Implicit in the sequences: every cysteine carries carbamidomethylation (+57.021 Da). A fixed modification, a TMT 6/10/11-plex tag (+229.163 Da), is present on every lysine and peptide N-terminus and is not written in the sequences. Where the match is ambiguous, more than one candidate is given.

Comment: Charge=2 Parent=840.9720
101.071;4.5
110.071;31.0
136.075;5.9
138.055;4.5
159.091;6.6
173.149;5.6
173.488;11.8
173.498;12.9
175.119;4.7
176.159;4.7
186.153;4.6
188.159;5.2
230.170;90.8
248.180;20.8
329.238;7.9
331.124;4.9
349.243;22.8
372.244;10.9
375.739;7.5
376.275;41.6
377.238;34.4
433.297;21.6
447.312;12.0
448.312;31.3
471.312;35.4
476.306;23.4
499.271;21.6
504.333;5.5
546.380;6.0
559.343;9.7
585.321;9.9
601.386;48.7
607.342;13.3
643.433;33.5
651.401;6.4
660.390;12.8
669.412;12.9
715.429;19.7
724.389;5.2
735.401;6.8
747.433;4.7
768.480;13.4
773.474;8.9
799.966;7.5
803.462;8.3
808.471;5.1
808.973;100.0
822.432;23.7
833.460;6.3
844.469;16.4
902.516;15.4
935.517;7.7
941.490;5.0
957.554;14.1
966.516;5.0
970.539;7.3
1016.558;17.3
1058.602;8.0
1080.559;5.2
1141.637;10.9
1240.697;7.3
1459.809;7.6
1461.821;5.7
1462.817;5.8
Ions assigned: {"y1": 376.275, "y2": 433.297, "y3": 504.333, "y4": 601.386, "y5": 715.429, "y6": 844.469, "y7": 957.554, "y8": 1058.602, "b1": 377.238, "b2": 476.306, "b4": 724.389, "b6": 966.516, "b7": 1080.559, "y9-CH4SO": 1141.637, "b3-CH4SO": 559.343, "b4-CH4SO": 660.390, "b5-CH4SO": 773.474, "b6-CH4SO": 902.516, "b7-CH4SO": 1016.558, "a1": 349.243, "a2": 448.312, "parent-CH4SO++": 808.973, "cleaved tag": 230.170}
Best match: FVM(+15.99)TIENPAGK
P(correct): 99%
Molecular formula: C70[13C]8H127N15[15N]2O21S
Backbone bonds with an ion: 10 of 10
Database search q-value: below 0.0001
Observed mass: 1679.929 Da
Stretches of unproven order: none

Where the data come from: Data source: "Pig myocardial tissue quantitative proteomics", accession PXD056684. Species: Sus scrofa domesticus. Recorded for this sample: strain: Large White; material: myocardial tissue. Proteins were cut into peptides with trypsin. How were the spectra acquired? On Orbitrap Fusion, using HCD.